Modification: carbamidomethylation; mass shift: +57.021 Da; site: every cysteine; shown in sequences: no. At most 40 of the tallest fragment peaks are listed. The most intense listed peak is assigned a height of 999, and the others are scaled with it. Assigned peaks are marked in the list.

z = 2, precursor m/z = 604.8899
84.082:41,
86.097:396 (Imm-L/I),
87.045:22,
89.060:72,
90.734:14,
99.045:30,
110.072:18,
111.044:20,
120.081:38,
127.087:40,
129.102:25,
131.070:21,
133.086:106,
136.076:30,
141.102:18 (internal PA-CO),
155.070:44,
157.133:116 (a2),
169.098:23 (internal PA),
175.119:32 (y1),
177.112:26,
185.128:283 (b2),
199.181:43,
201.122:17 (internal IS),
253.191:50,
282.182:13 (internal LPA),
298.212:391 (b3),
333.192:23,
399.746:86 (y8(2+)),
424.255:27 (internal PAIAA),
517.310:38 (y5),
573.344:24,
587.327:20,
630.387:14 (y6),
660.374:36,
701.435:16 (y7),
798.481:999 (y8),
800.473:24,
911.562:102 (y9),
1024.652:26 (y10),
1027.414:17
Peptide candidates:
#1 ALLLPAIAAISR (high, 99%)
Modifications: none | Error: +0.0 ppm | Intensity explained: 77% | Backbone bonds with an ion: 7 of 11 | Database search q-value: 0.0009 | Protein: Cyclic-di-GMP receptor FimW (fimW, Q9HUK7) | Organism: Pseudomonas aeruginosa | Precursor neutral mass: 1207.765 Da

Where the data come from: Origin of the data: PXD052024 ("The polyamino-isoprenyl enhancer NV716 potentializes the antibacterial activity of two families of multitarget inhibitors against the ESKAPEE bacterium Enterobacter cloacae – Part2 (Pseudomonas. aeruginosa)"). The sample originates from Pseudomonas aeruginosa BWHPSA046. The sample: strain: PAO1; material: total cell lysate; extract: streptavidin enrichment of desthiobiotin-clicked proteins. Digestion: trypsin. Data acquired on Q Exactive Plus. These are deconvoluted peaks, so an ion of higher charge, the precursor included, can appear at its 1+ m/z.